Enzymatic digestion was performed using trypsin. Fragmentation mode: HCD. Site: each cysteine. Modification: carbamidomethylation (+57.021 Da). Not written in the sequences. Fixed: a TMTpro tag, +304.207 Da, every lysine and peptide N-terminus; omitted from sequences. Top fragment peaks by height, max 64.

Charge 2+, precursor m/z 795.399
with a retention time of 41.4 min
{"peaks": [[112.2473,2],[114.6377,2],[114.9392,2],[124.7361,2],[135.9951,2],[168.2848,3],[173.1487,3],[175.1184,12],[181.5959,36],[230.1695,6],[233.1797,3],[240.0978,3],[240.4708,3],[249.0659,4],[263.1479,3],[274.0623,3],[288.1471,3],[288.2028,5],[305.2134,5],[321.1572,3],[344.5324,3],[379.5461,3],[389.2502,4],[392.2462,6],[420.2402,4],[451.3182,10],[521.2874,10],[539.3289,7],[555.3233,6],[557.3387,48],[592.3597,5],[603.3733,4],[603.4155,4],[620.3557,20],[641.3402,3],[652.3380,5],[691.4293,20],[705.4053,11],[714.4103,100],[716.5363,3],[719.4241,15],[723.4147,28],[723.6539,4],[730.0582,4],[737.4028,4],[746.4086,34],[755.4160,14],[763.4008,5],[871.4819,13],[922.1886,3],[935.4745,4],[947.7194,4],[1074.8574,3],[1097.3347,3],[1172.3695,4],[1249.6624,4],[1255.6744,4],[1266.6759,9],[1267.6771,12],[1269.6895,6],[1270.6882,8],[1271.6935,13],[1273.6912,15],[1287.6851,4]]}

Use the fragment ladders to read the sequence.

The precursor's neutral mass is 1588.783 Da, given m/z 795.399 and charge 2+.

y ions, from the C-terminus, starting at water plus a proton (19.018):
y1 175.1184: +156.1006 = R
y2 288.2028: +113.0844 = L/I
y3 389.2502: +101.0474 = T
y5 557.3387: +168.0885 = possibly A + P (order not shown)
From the last y ion to the whole peptide (MH+): 1032.45 = a stretch of undetermined residues

b ions in order from the N-terminus, measured from a proton (1.007):
b1 392.2462: +391.2389 = S with the terminal +304.21
b2 521.2874: +129.0412 = E
b3 620.3557: +99.0683 = V
b4 719.4241: +99.0684 = V

From b 719.4241, y 557.3387 and the neutral mass: 314.04 = a stretch of undetermined residues

That gives SEVV<314.04><168.0885>TLR; these steps do not settle the rest. L stands for leucine or isoleucine, which have the same mass.

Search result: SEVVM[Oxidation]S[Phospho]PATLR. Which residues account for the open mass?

Gap 314.04 -> M[Oxidation]S[Phospho] (314.034)
Gap 168.0885 -> PA (168.090)
Its calculated mass is 1588.786 Da, and the precursor gives 1588.783.

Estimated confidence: very strong, 99%
Ion assignments: y1+ at 175.12, y2+ at 288.20, whole tag at 305.21, y3+ at 389.25, b1+ at 392.25, b2+ at 521.29, y5-H2O+ at 539.33, y5+ at 557.34, a3+ at 592.36, b3+ at 620.36, a4+ at 691.43, b4+ at 719.42, parent-H3PO4++ at 746.41, parent-CH4SO++ at 763.40, b6-H3PO4+ at 935.47